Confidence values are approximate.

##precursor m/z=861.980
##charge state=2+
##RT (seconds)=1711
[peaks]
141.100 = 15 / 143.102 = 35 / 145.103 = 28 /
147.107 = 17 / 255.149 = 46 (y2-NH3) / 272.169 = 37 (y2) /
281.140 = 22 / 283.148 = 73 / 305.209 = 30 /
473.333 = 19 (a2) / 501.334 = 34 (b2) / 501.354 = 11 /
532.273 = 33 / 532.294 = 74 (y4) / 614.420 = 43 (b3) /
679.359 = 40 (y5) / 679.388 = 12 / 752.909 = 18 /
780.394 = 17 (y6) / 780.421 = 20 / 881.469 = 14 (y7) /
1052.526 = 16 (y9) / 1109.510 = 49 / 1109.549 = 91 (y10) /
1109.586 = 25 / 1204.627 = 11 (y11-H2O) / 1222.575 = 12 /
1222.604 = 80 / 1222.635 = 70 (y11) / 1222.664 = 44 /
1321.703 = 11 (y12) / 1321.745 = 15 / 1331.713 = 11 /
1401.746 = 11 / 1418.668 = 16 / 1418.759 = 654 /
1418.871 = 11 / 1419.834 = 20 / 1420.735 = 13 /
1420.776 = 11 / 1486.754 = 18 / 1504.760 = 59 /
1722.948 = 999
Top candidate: [+304.2054]-PVLGGNTTFPYPR 99%
Chemical formula: C73[13C]7H123N20[15N]O21
Theoretical neutral mass: 1721.9408 Da
Share of listed intensity explained: 18%
Bond coverage: 9 of 12
Neutral mass: 1721.945 Da

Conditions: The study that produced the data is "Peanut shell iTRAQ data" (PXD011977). Taxon: Arachis hypogaea. iTRAQ-labelled peptides pooled, fractionated by high-pH (pH 9.8) reversed-phase HPLC on a Prominence system, fractions analysed on a TripleTOF 5600. Recorded for this sample: run type: fraction series; material: shell; extract: high-pH reversed-phase peptide fraction; itraq channels: mixed treatment conditions. Protein digestion was performed with trypsin. MS instrument: TripleTOF 5600.